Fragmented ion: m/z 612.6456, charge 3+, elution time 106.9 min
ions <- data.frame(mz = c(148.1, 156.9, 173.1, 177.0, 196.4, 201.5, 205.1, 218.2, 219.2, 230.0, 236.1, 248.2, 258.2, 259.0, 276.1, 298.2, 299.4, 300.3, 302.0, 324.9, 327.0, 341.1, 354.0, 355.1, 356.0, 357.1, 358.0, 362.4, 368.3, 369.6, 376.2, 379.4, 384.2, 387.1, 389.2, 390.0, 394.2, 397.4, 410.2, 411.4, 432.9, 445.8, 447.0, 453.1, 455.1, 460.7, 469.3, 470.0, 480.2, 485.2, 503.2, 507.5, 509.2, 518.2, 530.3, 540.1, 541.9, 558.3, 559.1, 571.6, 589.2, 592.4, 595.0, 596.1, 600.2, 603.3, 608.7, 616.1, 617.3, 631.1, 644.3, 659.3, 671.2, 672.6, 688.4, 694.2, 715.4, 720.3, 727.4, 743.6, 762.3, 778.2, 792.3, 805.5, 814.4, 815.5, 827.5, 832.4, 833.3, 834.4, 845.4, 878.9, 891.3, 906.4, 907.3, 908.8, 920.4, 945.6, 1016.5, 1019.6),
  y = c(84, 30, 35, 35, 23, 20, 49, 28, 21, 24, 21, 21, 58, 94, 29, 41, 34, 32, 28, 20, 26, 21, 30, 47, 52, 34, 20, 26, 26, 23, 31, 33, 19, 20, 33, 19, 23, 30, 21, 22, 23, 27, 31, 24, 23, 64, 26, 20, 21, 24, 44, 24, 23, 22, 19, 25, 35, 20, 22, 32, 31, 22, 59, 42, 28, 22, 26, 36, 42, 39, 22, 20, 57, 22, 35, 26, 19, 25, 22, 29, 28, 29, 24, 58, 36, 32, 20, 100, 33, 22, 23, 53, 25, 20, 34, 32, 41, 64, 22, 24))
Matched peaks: 148.1 y1 +E; 276.1 y2 +Q; 389.2 y3 +I; 778.2 y7; 891.3 y8 +L; 298.2 b3 +LAL; 617.3 b6 +FTA; 688.4 b7 +A; 832.4 b9 +SG; 945.6 b10 +I; 558.3 b12^2+ +LG; 616.1 b13^2+ +D; 644.3 b14^2+ +G; 833.3 b9 iso1
Suggested sequence: LALFTAASGILGDGC[+57.0215]IQE (confidence 0.99)
Elemental formula: C80H130N20O27S
Calculated mass: 1834.9135 Da
Precursor mass error: +0.8 ppm
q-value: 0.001
Protein's organism: Filifactor alocis
Observed mass: 1834.915 Da
Residues whose order the peaks leave open: L1-L3, F4-A6, S8-G9

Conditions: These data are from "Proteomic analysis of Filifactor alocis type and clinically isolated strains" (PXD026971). In terms of species, the sample is from Filifactor alocis. Conditions of this sample: material: cells; medium: fastidious anaerobe agar; time: 3 days; extract: tryptic digest (PreOmics iST). Peptides were generated by digestion with trypsin. Acquisition: HCD on Orbitrap Fusion. MS2 resolution: low (0.5 m/z tolerance).